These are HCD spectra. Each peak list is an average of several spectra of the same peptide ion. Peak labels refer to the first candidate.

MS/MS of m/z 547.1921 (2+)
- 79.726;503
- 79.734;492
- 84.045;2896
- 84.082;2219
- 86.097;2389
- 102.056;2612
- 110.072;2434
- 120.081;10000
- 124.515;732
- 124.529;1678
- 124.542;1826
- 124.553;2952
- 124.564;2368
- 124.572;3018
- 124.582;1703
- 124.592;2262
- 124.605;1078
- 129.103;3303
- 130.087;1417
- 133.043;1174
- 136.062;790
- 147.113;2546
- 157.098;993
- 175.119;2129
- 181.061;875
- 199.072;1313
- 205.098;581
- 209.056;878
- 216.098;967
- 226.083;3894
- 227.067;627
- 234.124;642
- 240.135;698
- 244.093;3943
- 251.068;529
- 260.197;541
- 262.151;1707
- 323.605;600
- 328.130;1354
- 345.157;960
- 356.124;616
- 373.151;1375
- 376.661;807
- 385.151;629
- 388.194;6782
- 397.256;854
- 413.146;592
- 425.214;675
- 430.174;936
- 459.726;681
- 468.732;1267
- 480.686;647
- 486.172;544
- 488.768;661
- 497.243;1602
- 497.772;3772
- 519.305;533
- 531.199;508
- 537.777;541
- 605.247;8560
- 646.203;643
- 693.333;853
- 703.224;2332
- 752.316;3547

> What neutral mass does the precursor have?
The m/z less the proton mass (1.00728), all multiplied by 2, is 1092.370 Da.

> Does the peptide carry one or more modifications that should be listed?
Yes, the peptide carries carbamidomethylation on C5 and phosphorylation on S7.

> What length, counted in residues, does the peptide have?
The peptide has 9 residues.

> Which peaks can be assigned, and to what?
ion	m/z
y1 +R	175.12
y2 +S	262.15
y4 +GS[Phospho]	486.17
y5 +C[Carbamidomethyl]	646.20
y5++	323.61
y6 +G	703.22
b2 +EN	244.09
y4-H3PO4	388.19
y6-H3PO4	605.25
y7-H3PO4	752.32
y7-H3PO4++	376.66
b2-H2O	226.08
b2-NH3	227.07
b3-H2O	373.15
b4-H2O	430.17
a1	102.06
a2	216.10
int FG	205.10
imm(E-H2O)	84.05
imm(F)	120.08
imm(C(cam))	133.04

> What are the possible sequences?
ENFGC[Carbamidomethyl]GS[Phospho]SR
Probability correct: 0.85
Competing matches: ENFGC[Carbamidomethyl]GSS[Phospho]R (0.10)